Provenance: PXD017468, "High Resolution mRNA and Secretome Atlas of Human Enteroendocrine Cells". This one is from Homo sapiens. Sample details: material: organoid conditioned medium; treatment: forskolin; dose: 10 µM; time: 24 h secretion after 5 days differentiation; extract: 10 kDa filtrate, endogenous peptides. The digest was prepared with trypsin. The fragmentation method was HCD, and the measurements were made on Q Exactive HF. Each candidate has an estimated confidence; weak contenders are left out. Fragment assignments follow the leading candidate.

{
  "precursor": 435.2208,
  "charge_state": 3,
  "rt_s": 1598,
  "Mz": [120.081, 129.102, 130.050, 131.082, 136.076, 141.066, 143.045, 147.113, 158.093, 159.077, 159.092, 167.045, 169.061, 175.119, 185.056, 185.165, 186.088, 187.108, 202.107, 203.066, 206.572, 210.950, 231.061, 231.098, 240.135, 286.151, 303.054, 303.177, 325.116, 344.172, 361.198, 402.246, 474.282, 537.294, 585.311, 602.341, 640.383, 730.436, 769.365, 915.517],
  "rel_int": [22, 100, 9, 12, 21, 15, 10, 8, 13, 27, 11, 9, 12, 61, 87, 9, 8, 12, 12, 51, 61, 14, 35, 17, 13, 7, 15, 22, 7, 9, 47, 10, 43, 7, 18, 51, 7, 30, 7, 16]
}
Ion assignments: 175.119 -> y1, 361.198 -> y2, 474.282 -> y3, 602.341 -> y4, 730.436 -> y5, 915.517 -> y7, 537.294 -> y9++, 231.061 -> b2, 158.093 -> y1-NH3, 344.172 -> y2-NH3, 585.311 -> y4-NH3, 203.066 -> a2, 131.082 -> internal GT-CO, 141.066 -> internal GT-H2O, 159.077 -> internal GT, 186.088 -> internal GQ, 159.092 -> imm. W
Potential peptides:
1. DDGTGQKQIWR (0.99)
PTMs: none
Formula: C55H86N18O19
Monoisotopic mass: 1302.6317 Da
Precursor mass error: +6.8 ppm
Share of listed intensity explained: 48%
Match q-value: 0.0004
From protein: Gelsolin (GSN, P06396)
Species: Homo sapiens
Residues whose order the peaks leave open: G3-T4, G5-Q6